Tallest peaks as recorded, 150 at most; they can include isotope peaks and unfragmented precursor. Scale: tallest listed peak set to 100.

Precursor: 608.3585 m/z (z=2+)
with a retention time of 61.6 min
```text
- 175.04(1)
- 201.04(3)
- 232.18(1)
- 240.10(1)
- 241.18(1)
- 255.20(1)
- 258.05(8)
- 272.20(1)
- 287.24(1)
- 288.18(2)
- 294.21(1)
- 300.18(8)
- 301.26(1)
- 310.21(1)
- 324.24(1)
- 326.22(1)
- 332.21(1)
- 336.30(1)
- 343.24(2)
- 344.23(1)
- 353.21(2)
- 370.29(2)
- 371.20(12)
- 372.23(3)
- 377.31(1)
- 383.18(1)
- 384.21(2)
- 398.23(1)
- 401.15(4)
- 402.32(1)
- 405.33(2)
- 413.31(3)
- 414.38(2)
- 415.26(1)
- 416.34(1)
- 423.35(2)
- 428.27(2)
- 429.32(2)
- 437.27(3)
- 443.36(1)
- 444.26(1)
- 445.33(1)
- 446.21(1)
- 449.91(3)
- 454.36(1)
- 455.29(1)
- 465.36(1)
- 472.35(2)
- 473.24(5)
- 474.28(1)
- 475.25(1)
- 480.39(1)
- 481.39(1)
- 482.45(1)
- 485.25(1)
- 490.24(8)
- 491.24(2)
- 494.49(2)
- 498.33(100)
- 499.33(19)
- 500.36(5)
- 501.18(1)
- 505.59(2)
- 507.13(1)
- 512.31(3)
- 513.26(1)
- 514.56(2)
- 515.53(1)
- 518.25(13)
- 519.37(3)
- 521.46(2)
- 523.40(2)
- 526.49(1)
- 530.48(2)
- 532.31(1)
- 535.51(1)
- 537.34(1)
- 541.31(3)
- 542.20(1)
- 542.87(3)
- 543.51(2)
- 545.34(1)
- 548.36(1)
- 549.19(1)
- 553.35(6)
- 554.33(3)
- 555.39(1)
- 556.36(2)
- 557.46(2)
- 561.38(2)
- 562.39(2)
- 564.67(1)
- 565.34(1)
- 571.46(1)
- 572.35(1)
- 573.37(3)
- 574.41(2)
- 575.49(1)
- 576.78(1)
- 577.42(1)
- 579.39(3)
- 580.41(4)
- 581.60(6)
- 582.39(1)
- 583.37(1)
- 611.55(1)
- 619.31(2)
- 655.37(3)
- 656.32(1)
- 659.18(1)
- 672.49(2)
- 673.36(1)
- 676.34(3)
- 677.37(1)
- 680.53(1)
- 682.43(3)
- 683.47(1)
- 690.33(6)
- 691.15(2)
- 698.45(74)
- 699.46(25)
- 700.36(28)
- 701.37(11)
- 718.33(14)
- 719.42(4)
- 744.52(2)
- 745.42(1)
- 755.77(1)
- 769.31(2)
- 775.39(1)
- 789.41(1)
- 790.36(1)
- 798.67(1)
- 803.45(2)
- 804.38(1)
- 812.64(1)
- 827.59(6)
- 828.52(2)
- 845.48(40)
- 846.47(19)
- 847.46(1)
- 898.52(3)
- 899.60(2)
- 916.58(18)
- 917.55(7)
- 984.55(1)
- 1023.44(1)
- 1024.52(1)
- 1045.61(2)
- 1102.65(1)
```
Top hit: LGEAFTVPILR - 0.99
Calculated mass: 1214.7023 Da | Precursor error: +0.1 ppm | Share of listed intensity explained: 68% | Bond coverage: 6 of 10 | Observed mass: 1214.702 Da
Identified fragments:
ion	m/z
y4	498.33
y6	698.45
y7	845.48
b7-H2O	700.36
y6 M+1	699.46
y7 M+1	846.47
y4 M+1	499.33
y8	916.58
b7	718.33
b5	518.25
b4	371.20
b7-H2O M+1	701.37
b3	300.18
a5	490.24
y8 M+1	917.55
y7-H2O	827.59
a7	690.33
b7 M+1	719.42
y5-NH3	580.41
y3	401.15
b5 M+1	519.37
y8-H2O	898.52
b4 M+1	372.23
y5-H2O	579.39
b6	619.31
y3-NH3	384.21
y7++	423.35
y3 M+1	402.32

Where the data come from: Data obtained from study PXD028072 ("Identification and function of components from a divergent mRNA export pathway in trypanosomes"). Sample: Trypanosoma cruzi Dm28c. Conditions of this sample: strain: Dm28c; genotype: wild type. The peptides result from digestion with trypsin. MS/MS acquired on LTQ Orbitrap XL ETD. The fragment scans are low resolution (about ±0.5 m/z).